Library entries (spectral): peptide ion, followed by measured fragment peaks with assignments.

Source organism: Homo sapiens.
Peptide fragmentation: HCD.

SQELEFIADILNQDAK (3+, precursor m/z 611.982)
120.0825 26 imm(F)
129.1041 8 y1-H2O+
130.0880 5 y1-NH3+
147.1148 7 y1+
173.1307 3
181.0631 6
187.0739 5 int(AD)
199.0734 5 b2-NH3+
199.1828 6
201.1257 21 y2-NH3+
215.1419 7 int(EL-CO)
216.1004 31 b2+
218.1525 16 y2+
225.1267 3 int(EL-H2O)
229.1208 5 int(DI)
233.1676 6
243.1113 9 int(NQ)
243.1368 11 int(EL)
277.1211 7 int(EF)
284.0129 18
300.1581 13 int(IAD)
313.0283 13
333.1805 16 y3+
345.1447 26 b3+
354.1678 9 int(ELE-H2O)
358.1400 11 int(NQD)
372.1800 9 int(ELE)
390.2049 10 int(LEF)
429.1767 5 int(NQDA)
443.2298 8 y4-H2O+
444.2135 10 y4-NH3+
447.2297 6 int(FIAD)
454.9772 12
458.2298 18 b4+
461.2428 17 y4+
464.9713 7
471.2249 8 int(LNQD)
474.1968 3
478.9794 5
479.9831 10
501.2412 6
519.2505 6 int(ELEF)
525.2414 3
540.2499 3
552.2344 5
558.2580 13 y5-NH3+
559.2699 8
569.2642 11 b5-H2O+
570.2589 7
575.2850 80 y5+
587.2743 29 b5+
655.3356 3
671.3381 11 y6-NH3+
688.3701 100 y6+
706.3461 7 a6+
716.3326 15 b6-H2O+
717.3253 11
734.3449 49 b6+
801.4555 20 y7+
829.4226 3 b7-H2O+
847.4355 12 b7+
916.4841 45 y8+
987.5201 52 y9+
1033.4905 10 b9+
Probability correct: 99%